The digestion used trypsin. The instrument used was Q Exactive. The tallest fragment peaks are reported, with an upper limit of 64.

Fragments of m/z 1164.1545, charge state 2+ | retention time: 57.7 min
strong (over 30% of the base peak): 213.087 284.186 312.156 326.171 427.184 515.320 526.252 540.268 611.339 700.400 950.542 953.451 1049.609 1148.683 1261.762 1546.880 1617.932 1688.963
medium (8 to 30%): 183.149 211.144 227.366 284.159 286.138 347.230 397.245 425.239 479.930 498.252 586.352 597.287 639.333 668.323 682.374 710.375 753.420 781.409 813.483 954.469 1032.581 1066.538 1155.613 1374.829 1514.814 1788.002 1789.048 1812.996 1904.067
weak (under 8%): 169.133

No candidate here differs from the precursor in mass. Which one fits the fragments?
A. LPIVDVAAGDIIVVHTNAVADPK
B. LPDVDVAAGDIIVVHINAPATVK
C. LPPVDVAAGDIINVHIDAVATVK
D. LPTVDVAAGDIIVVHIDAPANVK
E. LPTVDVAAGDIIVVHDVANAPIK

Option B, LPDVDVAAGDIIVVHINAPATVK.

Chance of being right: 99%
Interpreted peaks: [(427.184, "internal-PDVD"), (950.542, "y9"), (540.268, "b5"), (1688.963, "y17"), (515.320, "y5"), (1617.932, "y16"), (1546.880, "y15"), (1049.609, "y10"), (526.252, "internal-PDVDV"), (1148.683, "y11"), (700.400, "y7"), (312.156, "internal-PDV"), (953.451, "b10"), (1261.762, "y12"), (326.171, "b3"), (213.087, "internal-PD"), (611.339, "a6"), (639.333, "b6"), (813.483, "y8"), (597.287, "internal-PDVDVA"), (1066.538, "b11"), (710.375, "b7"), (397.245, "a4"), (586.352, "y6"), (1514.814, "b15"), (425.239, "b4"), (347.230, "y3"), (1374.829, "y13"), (1032.581, "y10-NH3"), (211.144, "b2"), (781.409, "b8"), (1812.996, "b18"), (286.138, "internal-DVA"), (682.374, "a7"), (183.149, "a2")]